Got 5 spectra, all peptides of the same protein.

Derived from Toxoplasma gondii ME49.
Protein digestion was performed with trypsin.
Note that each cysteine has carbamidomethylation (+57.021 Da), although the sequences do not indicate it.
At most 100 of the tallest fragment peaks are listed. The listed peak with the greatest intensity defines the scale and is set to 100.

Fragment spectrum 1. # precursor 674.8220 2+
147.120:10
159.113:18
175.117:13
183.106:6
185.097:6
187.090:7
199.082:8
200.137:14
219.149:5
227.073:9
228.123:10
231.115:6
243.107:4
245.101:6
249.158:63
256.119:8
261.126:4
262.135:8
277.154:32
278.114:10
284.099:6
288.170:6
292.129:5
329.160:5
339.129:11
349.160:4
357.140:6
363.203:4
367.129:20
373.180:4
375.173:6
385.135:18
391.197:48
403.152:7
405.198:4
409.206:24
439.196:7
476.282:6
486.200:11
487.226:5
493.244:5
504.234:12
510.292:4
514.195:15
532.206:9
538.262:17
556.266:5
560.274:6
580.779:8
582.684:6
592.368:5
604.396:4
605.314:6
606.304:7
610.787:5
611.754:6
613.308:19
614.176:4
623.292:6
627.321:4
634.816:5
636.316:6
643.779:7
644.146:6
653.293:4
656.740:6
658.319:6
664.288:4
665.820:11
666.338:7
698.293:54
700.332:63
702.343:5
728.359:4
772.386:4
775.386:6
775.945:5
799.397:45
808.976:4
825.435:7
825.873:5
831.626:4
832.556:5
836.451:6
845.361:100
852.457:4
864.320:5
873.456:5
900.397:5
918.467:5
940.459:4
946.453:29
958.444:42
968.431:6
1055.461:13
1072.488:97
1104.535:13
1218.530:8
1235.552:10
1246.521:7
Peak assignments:
  175.12 y_1
  249.16 a_2
  277.15 b_2
  278.11 internal YN
  363.20 a_3
  391.20 b_3
  538.26 y_4
  665.82 p-H2O++
  698.29 y_5
  845.36 y_6
  958.44 y_7
  1055.46 y_8-NH3
  1072.49 y_8
  1218.53 y_9-NH3
  1235.55 y_9
Candidates, best first: {"LYNLFCESFR": "secure, 99%"}
Looks chimeric with: EDGTFVSGFFDK (2+), giving y_3 409.21, y_6 700.33, y_7 799.40, y_10 1104.54

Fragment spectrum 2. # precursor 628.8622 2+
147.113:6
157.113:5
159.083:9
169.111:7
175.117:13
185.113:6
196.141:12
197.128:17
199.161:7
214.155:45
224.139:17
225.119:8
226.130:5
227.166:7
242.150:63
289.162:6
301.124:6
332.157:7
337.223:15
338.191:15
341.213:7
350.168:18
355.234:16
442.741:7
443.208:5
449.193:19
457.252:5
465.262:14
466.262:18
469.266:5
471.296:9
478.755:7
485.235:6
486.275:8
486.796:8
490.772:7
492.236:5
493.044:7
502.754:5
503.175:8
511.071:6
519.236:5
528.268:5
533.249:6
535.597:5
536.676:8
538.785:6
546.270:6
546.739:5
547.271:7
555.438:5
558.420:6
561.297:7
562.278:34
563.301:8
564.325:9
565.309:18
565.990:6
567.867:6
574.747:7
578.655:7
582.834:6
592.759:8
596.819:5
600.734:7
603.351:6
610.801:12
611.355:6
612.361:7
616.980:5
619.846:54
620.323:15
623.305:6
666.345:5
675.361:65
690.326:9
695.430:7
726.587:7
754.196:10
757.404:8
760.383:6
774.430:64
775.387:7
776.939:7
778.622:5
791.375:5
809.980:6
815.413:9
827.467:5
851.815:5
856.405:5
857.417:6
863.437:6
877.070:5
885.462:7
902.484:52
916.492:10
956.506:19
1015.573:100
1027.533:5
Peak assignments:
  175.12 y_1
  214.16 a_2
  224.14 b_2-H2O
  242.15 b_2
  289.16 y_2
  337.22 b_3-H2O
  355.23 b_3
  449.19 y_3
  466.26 b_4-NH3
  486.28 internal VLLC
  562.28 y_4
  675.36 y_5
  757.40 y_6-NH3
  774.43 y_6
  885.46 y_7-NH3
  902.48 y_7
  1015.57 y_8
Candidates, best first: {"QILQVLLCNR": "secure, 99%"}

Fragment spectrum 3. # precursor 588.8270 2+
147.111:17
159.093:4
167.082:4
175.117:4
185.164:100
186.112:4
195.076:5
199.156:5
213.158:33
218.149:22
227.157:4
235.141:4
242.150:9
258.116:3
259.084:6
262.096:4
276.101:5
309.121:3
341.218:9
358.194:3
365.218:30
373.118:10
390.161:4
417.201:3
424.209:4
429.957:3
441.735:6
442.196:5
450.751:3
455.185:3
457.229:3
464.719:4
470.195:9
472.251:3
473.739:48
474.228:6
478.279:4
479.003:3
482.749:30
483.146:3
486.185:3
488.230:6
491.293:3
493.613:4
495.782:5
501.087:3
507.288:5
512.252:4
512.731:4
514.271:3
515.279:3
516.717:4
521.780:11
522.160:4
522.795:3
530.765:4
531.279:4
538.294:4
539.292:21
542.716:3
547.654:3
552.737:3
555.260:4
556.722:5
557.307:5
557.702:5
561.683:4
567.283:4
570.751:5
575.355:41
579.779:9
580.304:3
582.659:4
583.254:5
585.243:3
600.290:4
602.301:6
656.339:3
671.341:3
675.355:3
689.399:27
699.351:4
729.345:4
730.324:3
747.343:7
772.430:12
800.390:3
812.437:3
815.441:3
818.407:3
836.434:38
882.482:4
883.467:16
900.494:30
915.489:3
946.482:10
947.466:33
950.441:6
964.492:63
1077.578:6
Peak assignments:
  147.11 y_1
  185.16 a_2
  213.16 b_2
  218.15 y_2
  242.15 internal IQ
  276.10 internal QM(ox)
  341.22 b_3
  365.22 y_3
  450.75 y_8-CH4SO++
  482.75 y_8++
  539.29 y_9++
  575.36 y_5
  602.30 b_5
  689.40 y_6
  699.35 b_6
  772.43 y_7-CH4SO
  812.44 b_7
  836.43 y_7
  900.49 y_8-CH4SO
  947.47 y_8-NH3
  964.49 y_8
  1077.58 y_9
Candidates, best first: {"VIQM(ox)NPLFAK": "secure, 99%"}

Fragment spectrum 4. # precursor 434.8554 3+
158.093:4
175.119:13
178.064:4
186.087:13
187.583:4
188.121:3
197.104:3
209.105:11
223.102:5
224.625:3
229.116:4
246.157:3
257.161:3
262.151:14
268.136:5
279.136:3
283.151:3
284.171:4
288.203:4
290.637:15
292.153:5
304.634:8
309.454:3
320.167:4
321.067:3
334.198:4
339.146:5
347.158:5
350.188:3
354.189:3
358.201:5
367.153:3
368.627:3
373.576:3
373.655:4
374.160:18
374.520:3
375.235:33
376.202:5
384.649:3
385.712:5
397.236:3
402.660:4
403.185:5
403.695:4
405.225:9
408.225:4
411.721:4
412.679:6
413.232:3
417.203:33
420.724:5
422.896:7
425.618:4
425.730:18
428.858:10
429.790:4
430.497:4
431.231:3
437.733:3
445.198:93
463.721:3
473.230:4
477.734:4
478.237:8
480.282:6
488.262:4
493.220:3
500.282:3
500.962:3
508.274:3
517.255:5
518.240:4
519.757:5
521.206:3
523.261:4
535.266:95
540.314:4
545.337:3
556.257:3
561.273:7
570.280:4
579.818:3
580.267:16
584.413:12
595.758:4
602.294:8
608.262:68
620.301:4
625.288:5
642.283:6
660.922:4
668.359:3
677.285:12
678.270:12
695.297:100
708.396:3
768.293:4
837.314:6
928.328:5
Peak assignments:
  158.09 y_1-NH3
  175.12 y_1
  187.58 b_3++
  188.12 y_3++
  197.10 b_2-NH3
  223.10 b_4++
  262.15 y_2
  268.14 y_4++
  304.63 b_5++
  321.07 internal CC
  339.15 y_5-H2O++
  374.16 b_3
  375.24 y_3
  384.65 b_6++
  417.20 a_4
  445.20 b_4
  517.26 y_4-H2O
  518.24 y_4-NH3
  521.21 b_8++
  535.27 y_4
  580.27 a_5
  608.26 b_5
  677.29 y_5-H2O
  678.27 y_5-NH3
  695.30 y_5
  768.29 b_6
  928.33 b_7
Candidates, best first: {"RGCAYCCLSR": "secure, 99%"}

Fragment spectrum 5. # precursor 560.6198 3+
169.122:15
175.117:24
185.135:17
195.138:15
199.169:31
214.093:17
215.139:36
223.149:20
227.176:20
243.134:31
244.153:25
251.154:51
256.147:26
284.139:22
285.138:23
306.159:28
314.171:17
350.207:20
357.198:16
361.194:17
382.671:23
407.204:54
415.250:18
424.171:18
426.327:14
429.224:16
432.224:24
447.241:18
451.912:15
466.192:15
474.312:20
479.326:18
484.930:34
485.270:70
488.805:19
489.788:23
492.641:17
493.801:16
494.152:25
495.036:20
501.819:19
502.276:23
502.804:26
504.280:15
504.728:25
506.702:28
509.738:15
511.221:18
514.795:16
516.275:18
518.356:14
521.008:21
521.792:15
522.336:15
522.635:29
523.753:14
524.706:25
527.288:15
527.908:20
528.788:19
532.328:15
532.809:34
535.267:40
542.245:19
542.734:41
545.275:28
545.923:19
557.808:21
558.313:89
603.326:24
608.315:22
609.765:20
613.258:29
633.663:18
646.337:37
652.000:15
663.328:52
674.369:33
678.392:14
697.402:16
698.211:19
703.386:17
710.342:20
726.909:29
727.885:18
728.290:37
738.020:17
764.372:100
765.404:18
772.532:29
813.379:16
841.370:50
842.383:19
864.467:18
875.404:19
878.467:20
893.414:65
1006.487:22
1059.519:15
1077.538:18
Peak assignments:
  175.12 y_1
  215.14 a_2
  243.13 b_2
  306.16 y_2
  314.17 b_3
  407.20 y_3
  535.27 y_4
  663.33 y_5
  764.37 y_6
  875.40 y_7-H2O
  893.41 y_7
  1006.49 y_8
  1059.52 y_9-H2O
  1077.54 y_9
Candidates, best first: {"LEAFAAAIETQQTMR": "secure, 99%"}

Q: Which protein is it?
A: Serine/threonine-protein phosphatase T (TGME49_312200, A0A125YH76).

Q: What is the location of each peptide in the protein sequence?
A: QILQVLLCNR (102-111), VIQMNPLFAK (131-140), RGCAYCCLSR (145-154), LEAFAAAIETQQTMR (189-203), LYNLFCESFR (378-387).

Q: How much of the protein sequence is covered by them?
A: A total of 55 of 548 residues (10%).